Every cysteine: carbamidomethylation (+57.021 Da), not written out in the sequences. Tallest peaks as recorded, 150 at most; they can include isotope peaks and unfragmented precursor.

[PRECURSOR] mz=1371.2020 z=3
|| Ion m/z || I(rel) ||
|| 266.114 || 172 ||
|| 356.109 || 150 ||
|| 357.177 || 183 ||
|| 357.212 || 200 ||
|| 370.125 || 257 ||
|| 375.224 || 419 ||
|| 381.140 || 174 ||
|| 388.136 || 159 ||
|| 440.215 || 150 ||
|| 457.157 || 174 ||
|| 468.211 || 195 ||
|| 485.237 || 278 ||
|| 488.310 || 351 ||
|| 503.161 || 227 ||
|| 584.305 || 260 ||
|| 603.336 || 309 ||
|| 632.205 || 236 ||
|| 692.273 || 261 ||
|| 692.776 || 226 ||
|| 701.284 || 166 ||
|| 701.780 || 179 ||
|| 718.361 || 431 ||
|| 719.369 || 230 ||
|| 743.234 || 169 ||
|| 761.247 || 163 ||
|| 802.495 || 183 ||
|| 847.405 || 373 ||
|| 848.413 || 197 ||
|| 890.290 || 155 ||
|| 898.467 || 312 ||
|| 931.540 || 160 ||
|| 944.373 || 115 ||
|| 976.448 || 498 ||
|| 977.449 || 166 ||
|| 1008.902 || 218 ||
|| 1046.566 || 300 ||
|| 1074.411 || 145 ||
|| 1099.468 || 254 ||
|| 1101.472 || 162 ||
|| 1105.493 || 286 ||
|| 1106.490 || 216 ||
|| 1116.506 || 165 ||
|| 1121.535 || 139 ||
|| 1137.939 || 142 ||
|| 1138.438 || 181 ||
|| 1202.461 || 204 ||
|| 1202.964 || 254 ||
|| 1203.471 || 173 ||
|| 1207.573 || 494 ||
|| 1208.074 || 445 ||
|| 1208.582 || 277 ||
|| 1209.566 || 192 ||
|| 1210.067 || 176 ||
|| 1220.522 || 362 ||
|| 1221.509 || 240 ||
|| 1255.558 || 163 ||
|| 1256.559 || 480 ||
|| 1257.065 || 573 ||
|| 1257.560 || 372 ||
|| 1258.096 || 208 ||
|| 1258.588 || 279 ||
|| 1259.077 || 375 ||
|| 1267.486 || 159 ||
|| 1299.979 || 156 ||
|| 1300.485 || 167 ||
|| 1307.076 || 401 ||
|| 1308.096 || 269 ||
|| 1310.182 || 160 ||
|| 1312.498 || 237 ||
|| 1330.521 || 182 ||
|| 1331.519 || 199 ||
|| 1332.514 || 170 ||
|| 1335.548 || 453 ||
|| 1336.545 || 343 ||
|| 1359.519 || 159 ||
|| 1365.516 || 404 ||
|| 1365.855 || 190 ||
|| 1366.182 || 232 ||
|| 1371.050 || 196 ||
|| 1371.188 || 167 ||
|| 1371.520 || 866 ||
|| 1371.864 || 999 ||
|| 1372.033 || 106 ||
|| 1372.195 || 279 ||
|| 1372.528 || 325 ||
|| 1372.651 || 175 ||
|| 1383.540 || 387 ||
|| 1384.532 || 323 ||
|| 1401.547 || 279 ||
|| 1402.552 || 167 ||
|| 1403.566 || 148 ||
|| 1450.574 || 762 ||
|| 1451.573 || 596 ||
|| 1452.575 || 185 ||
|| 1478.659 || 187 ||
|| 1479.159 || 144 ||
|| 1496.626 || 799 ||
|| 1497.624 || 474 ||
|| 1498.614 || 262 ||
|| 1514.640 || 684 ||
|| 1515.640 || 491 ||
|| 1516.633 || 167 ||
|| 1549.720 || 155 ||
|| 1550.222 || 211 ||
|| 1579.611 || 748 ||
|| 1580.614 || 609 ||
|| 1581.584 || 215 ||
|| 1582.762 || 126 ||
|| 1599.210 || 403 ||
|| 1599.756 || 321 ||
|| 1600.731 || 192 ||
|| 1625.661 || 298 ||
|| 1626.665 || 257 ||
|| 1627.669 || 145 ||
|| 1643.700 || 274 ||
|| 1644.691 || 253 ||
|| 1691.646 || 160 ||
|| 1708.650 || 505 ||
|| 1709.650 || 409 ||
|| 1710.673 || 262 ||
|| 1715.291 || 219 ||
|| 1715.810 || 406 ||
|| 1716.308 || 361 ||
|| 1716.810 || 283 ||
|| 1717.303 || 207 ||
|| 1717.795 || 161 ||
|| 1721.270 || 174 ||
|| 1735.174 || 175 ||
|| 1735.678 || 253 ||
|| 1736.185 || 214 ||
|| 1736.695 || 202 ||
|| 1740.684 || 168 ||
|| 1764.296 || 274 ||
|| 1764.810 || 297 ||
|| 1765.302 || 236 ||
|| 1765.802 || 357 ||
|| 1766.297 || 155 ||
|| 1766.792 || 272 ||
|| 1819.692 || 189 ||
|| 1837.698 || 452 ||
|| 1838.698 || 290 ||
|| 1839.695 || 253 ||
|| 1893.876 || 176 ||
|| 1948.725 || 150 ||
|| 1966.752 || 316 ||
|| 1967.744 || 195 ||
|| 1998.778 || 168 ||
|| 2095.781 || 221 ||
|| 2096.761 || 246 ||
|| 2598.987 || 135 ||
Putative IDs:
1. EGPDEDSSNRENAIEDEEEEEEEDDDEEEDDLEVK, probability 99%
Modifications: none; Elemental formula: C160H239N41O86; Theoretical neutral mass: 4110.5589 Da; Intensity explained: 54%; Cleavages seen: 22 of 34; Source protein: Protein disulfide-isomerase A4 (PDIA4, P13667); Position in protein: 25-59; Measured neutral mass: 4110.584 Da; Residues whose order the peaks leave open: E1-D6, S8-N12, D16-E17, E33-K35
Peak annotations:
1496.626 → b14-H2O
1450.574 → y12
1579.611 → y13
1514.640 → b14
1580.614 → y13 M+1
1451.573 → y12 M+1
1708.650 → y14
976.448 → y8
1515.640 → b14 M+1
1497.624 → b14-H2O M+1
1335.548 → y11
1837.698 → y15
718.361 → y6
375.224 → y3
1709.650 → y14 M+1
1365.516 → prec-NH3^3+
1383.540 → b13-H2O
847.405 → y7
1220.522 → y10
488.310 → y4
1336.545 → y11 M+1
1384.532 → b13-H2O M+1
1966.752 → y16
603.336 → y5
1625.661 → b15-H2O
1838.698 → y15 M+1
1105.493 → y9
1401.547 → b13
1643.700 → b15
692.273 → b13-H2O^2+
370.125 → internal-EEE-H2O
1626.665 → b15-H2O M+1
1202.964 → b21^2+ M+1
1735.678 → y29^2+ M+1
1644.691 → b15 M+1
1839.695 → y15 M+2
1312.498 → b12-H2O
1366.182 → prec-NH3^3+ M+2
719.369 → y6 M+1
503.161 → internal-EDEE
692.776 → b13-H2O^2+ M+1
2095.781 → y17
1008.902 → b18^2+
1106.490 → y9 M+1
1736.185 → y29^2+ M+2
1202.461 → b21^2+
1736.695 → y29^2+ M+3
357.212 → y3-H2O
1331.519 → b23^2+
848.413 → y7 M+1
1967.744 → y16 M+1
1365.855 → prec-NH3^3+ M+1
1819.692 → y15-H2O
1452.575 → y12 M+2
1330.521 → b12
1138.438 → b20^2+ M+1
701.780 → b13^2+ M+1
1735.174 → y29^2+
381.140 → b4-H2O
457.157 → internal-PDED
1203.471 → b21^2+ M+2
266.114 → b3-H2O
1998.778 → b18-H2O
1740.684 → b16-H2O
1371.188 → prec^3+
1402.552 → b13 M+1
1516.633 → b14 M+2
977.449 → y8 M+1
701.284 → b13^2+
1691.646 → y28^2+
388.136 → internal-EEE
1948.725 → y16-H2O
1403.566 → b13 M+2
1627.669 → b15-H2O M+2
1137.939 → b20^2+
944.373 → b17^2+

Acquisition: The sample under study is from Homo sapiens. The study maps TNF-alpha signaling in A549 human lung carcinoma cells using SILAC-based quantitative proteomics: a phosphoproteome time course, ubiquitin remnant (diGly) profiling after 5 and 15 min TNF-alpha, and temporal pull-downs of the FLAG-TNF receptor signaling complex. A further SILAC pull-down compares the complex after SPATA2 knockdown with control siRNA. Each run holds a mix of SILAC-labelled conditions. Recorded for this sample: strain: A549; material: cells; treatment: TNF-alpha; extract: TiO2 phosphopeptide enrichment. Fragmentation = HCD.